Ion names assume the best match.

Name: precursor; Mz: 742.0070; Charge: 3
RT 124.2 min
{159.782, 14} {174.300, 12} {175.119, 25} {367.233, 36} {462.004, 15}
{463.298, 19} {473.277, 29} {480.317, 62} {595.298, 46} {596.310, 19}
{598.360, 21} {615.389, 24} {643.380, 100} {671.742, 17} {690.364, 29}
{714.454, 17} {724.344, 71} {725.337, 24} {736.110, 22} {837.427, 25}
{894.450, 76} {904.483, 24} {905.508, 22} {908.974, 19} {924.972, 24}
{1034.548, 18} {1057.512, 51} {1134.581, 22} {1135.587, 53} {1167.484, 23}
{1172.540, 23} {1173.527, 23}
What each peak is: y1 +R at 175.12 | y4 +C(+57.02)LF at 595.30 | y5 +E at 724.34 | y6 +L at 837.43 | y7 +G at 894.45 | y8 +Y at 1057.51 | y9 +D at 1172.54 | b11 at 1167.48
Best match: FALEDAAGNYDYGLEC(+57.02)LFR
Estimated probability: 0.90
Elemental formula: C100H142N24O32S
Precursor error: +2.2 ppm
Intensity explained: 34%
Cleavages seen: 7 of 18
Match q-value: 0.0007
Measured neutral mass: 2222.999 Da
Order not fixed by the main ion series: F1-Y10, C16-F18

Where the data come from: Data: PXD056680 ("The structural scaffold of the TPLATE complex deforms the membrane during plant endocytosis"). The analysed material came from Arabidopsis thaliana. The enzyme used for digestion was trypsin.